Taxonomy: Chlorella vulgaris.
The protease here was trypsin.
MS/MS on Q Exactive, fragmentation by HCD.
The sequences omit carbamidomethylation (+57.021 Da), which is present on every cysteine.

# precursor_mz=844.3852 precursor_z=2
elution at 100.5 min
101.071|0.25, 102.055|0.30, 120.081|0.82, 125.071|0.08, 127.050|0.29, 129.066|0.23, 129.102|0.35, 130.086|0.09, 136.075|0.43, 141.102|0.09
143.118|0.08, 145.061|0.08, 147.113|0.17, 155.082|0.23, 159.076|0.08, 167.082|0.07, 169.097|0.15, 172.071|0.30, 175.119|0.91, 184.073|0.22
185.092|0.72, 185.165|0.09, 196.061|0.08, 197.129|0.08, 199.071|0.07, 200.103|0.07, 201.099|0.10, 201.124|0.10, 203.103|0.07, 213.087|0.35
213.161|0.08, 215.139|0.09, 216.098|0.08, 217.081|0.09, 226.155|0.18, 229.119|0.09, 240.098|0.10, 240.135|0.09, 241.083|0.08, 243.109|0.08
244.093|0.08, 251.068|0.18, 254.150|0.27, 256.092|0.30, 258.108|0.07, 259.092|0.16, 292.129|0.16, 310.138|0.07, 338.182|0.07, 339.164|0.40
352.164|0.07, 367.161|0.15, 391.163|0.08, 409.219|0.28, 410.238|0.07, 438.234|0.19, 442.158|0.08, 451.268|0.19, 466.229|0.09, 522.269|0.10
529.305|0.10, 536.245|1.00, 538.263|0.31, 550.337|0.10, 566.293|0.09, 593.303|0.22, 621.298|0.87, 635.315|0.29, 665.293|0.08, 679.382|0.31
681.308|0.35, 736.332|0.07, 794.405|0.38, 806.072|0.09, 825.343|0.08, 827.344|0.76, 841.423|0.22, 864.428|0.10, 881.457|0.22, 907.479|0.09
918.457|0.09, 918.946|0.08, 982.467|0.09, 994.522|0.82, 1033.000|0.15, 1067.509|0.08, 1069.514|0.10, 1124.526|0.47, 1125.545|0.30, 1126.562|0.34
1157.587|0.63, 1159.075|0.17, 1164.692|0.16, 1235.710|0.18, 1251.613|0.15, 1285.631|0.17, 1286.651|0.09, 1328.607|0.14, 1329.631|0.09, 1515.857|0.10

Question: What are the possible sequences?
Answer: GSEEQYSLDEVLYR, probable, 90%

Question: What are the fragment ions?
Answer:
| m/z | ion |
|---|---|
| 175.119 | y1 |
| 338.182 | y2 |
| 451.268 | y3 |
| 550.337 | y4 |
| 679.382 | y5 |
| 794.405 | y6 |
| 907.479 | y7 |
| 994.522 | y8 |
| 1157.587 | y9 |
| 1285.631 | y10 |
| 145.061 | b2 |
| 127.050 | b2-H2O |
| 256.092 | b3-H2O |
| 101.071 | imm Q |
| 102.055 | imm E |
| 136.075 | imm Y |

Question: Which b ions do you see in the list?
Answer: b2.

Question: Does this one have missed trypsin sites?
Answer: Zero.

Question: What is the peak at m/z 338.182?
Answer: m/z 338.182 is identified as y2, representing the last 2 residues (YR), charge 1+.